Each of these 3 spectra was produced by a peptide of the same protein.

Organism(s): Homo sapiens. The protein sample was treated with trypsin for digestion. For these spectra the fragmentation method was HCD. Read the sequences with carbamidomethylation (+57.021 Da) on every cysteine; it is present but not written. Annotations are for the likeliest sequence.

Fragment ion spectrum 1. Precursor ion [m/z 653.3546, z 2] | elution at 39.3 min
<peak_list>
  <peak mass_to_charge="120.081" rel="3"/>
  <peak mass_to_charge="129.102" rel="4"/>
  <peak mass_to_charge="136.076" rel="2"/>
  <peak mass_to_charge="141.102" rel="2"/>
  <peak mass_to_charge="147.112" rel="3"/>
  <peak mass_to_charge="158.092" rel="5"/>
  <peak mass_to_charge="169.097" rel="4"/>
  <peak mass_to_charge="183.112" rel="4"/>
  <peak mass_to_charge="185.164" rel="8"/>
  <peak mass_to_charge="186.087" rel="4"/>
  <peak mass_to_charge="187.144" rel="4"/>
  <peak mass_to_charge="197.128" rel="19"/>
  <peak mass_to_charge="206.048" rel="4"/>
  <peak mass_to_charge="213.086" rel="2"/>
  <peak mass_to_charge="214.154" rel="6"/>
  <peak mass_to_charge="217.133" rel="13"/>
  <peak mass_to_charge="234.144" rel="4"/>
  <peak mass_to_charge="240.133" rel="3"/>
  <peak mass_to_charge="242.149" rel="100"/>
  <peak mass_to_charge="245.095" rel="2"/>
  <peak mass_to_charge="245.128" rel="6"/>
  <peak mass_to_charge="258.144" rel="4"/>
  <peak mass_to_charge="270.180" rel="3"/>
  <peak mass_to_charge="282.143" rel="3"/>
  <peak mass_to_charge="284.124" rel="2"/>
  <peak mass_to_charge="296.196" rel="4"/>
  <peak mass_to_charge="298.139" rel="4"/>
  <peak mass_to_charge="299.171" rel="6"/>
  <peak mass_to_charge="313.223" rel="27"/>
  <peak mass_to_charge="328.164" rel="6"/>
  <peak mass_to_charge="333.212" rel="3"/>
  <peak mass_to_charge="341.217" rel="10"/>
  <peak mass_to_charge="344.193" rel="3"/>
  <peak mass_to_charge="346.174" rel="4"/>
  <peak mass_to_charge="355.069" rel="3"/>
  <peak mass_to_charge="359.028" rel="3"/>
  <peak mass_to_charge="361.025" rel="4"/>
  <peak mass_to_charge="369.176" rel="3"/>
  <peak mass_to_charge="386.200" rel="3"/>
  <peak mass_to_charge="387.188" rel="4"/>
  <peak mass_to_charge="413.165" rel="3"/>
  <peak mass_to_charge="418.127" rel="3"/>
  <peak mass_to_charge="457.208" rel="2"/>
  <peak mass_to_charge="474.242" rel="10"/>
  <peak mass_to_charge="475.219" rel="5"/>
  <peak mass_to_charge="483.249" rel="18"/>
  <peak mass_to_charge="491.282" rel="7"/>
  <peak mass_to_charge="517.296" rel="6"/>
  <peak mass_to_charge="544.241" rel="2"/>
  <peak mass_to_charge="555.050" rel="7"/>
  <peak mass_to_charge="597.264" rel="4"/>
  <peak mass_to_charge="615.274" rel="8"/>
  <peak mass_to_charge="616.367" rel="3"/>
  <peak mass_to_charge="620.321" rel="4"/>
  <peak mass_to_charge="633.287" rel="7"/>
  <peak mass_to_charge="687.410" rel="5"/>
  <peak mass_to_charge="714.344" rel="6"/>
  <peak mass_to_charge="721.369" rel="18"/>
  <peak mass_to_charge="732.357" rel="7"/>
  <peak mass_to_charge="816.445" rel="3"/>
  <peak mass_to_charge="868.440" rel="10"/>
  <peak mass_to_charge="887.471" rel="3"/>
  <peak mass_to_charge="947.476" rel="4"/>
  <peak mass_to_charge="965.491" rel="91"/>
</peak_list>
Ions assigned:
y(1) +K	147.112
y(2) +S	234.144
y(3) +V	333.212
y(5) +SA	491.282
y(6) +E	620.321
y(7) +T	721.369
y(8) +F	868.440
y(9) +P	965.491
y(9)++	483.249
b(3) +AGL	242.149
b(4) +V	341.217
y(1)-H2O	129.102
y(9)-H2O	947.476
y(9)-H2O++	474.242
a(3)	214.154
a(4)	313.223
internal-VP	197.128
internal-PF-CO	217.133
internal-SAV-H2O	240.133
internal-PF	245.128
internal-SAV	258.144
internal-GLV	270.180
internal-PFT-H2O	328.164
internal-VPF	344.193
internal-PFT	346.174
internal-ESAV	387.188
internal-PFTE	475.219
internal-PFTESA	633.287
immonium F	120.081
Top candidate: AGLVPFTESAVSK
P(correct): 99%

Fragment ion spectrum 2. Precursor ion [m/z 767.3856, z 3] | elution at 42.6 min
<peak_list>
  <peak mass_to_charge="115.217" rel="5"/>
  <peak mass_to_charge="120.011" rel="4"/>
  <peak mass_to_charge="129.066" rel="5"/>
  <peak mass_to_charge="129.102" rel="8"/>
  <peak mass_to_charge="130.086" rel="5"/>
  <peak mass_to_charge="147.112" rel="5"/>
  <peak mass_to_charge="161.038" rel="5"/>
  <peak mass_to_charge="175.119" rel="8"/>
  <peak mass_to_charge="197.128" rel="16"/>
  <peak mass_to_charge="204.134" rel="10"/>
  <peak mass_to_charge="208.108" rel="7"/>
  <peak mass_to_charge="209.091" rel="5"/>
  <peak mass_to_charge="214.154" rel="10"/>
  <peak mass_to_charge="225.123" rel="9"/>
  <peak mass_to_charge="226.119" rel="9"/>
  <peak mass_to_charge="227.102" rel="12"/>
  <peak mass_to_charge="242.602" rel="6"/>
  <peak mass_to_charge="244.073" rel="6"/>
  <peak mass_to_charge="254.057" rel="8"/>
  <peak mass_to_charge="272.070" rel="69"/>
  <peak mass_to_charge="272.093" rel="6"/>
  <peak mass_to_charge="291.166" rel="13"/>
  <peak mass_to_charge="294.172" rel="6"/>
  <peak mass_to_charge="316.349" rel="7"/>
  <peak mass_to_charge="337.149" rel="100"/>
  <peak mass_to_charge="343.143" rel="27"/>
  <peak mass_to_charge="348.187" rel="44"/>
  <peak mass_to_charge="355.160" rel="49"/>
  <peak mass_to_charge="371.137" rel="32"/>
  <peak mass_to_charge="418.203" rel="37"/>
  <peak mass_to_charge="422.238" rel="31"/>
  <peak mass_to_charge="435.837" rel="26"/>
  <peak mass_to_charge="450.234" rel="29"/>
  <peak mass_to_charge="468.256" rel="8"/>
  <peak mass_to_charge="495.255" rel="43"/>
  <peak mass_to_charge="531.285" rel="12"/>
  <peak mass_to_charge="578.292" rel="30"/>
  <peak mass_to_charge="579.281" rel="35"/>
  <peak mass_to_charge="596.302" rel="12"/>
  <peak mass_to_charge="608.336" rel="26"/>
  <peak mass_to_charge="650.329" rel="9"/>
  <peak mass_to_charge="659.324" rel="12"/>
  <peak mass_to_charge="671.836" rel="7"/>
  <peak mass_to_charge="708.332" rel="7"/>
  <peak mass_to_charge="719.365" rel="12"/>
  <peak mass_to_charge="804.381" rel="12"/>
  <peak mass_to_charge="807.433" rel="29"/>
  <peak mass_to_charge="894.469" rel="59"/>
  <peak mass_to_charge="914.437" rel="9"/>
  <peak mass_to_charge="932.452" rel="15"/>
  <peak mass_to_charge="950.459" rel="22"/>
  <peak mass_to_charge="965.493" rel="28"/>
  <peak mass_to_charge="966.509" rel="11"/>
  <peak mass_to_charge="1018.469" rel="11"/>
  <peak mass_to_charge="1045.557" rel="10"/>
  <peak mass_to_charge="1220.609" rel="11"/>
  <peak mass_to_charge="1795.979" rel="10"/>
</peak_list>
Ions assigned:
y(1) +K	147.112
y(2) +G	204.134
y(3) +S	291.166
y(4) +G	348.187
y(5) +F	495.255
y(6) +L	608.336
y(8) +AQ	807.433
y(9) +S	894.469
y(10) +A	965.493
b(2) +QP	226.119
b(5) +QIE	596.302
b(8) +PEQ	950.459
y(1)-H2O	129.102
y(1)-NH3	130.086
y(7)-NH3	719.365
b(2)-H2O	208.108
b(2)-NH3	209.091
b(3)-NH3	337.149
b(4)-NH3	450.234
b(5)-H2O	578.292
b(5)-NH3	579.281
b(7)-H2O	804.381
b(8)-H2O	932.452
internal-EP	227.102
internal-PEQ	355.160
Top candidate: QPQIEPEQIGNTASAQLFGSGK
P(correct): 99%

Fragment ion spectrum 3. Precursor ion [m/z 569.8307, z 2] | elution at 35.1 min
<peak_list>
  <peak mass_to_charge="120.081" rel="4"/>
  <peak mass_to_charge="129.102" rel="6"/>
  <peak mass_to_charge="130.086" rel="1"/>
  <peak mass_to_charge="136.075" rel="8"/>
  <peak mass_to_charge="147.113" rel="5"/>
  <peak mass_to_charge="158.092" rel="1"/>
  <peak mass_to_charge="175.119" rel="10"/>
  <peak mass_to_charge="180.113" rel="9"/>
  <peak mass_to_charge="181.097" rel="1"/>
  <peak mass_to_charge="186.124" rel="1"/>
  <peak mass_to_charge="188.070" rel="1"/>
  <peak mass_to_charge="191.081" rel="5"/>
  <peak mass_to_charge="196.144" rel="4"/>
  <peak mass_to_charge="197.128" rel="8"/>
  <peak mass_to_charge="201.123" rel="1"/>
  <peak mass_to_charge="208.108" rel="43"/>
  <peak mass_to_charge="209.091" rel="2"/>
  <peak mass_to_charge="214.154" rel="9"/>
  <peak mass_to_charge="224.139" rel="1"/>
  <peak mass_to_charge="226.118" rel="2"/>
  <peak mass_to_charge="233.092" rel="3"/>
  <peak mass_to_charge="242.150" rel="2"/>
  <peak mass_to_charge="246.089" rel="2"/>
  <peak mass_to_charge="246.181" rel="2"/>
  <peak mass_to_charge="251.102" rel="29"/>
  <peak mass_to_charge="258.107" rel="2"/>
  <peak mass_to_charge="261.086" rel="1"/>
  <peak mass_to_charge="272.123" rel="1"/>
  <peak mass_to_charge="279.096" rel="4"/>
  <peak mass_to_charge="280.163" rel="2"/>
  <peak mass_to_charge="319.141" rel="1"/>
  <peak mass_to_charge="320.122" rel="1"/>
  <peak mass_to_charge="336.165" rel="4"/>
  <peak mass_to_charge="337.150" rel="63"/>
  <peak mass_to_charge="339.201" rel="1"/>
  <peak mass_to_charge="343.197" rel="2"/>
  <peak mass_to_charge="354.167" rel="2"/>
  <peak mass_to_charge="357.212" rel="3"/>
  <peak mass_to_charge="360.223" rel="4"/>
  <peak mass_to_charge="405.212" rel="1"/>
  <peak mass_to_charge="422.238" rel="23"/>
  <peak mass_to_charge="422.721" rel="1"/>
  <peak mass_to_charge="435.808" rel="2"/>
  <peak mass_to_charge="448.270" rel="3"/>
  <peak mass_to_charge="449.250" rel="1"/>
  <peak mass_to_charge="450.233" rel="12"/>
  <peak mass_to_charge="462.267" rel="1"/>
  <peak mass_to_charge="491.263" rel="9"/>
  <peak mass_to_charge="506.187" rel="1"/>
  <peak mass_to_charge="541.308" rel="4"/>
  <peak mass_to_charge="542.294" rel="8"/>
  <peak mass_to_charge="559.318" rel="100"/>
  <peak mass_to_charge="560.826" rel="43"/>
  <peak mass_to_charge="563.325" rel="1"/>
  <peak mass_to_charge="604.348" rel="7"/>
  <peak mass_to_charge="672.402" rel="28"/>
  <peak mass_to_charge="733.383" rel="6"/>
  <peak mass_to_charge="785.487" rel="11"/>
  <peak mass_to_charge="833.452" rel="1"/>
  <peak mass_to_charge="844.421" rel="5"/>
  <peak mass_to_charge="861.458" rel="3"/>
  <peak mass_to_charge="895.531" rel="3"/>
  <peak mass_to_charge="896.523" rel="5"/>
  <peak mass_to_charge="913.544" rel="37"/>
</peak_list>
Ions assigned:
y(1) +R	175.119
y(4) +SSI	462.267
y(5) +P	559.318
y(5)++	280.163
y(6) +I	672.402
y(7) +I	785.487
y(8) +Q	913.544
b(2) +QP	226.118
y(1)-NH3	158.092
y(5)-H2O	541.308
y(5)-NH3	542.294
y(8)-H2O	895.531
y(8)-NH3	896.523
y(8)-H2O++	448.270
b(2)-H2O	208.108
b(2)-NH3	209.091
b(3)-H2O	336.165
b(3)-NH3	337.150
b(4)-H2O	449.250
b(4)-NH3	450.233
b(8)-H2O	833.452
parent-H2O++	560.826
internal-SI	201.123
internal-QI-CO	214.154
internal-QI	242.150
internal-PSS	272.123
internal-PQI	339.201
Top candidate: QPQIIPSSIR
P(correct): 99%

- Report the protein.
  Transcription factor HIVEP2 (HIVEP2, P31629).